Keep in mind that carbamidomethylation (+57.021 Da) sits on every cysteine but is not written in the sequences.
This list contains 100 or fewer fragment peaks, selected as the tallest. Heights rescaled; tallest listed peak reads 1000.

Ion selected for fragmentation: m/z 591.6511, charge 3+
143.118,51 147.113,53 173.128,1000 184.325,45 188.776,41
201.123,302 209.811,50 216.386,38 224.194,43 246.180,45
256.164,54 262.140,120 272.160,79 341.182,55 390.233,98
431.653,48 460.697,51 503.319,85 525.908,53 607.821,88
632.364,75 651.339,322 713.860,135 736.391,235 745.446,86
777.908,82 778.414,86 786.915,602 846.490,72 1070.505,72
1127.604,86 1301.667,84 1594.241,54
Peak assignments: y_1 = 147.113; y_2 = 262.140; y_3 = 390.233; y_4 = 503.319; y_5 = 632.364; y_6 = 745.446; y_7 = 846.490; y_10 = 1127.604; y_11 2+ = 607.821; y_12 = 1301.667; y_12 2+ = 651.339; y_14 2+ = 736.391; y_15 2+ = 786.915; b_2 = 201.123; y_15-H2O 2+ = 777.908; b_4-H2O = 341.182; a_2 = 173.128; int. ITG = 272.160; y_15-H2O 2+ 13C = 778.414
Likeliest peptide: SITGLSSGSHTIEIKDK (firm, 99%)
Calculated mass: 1771.9316 Da
From protein: SprB (sprB, A1E5U5)
Species: Flavobacterium johnsoniae
Neutral mass: 1771.931 Da
Specificity: one end was not made by the enzyme

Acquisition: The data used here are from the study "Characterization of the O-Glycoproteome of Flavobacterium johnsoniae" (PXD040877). Material from Flavobacterium johnsoniae UW101 was analysed. Conditions of this sample: strain: UW101; extract: SDS-PAGE gel bands, trypsin digest. The digest was prepared with trypsin. Source instrument: Orbitrap Fusion Lumos.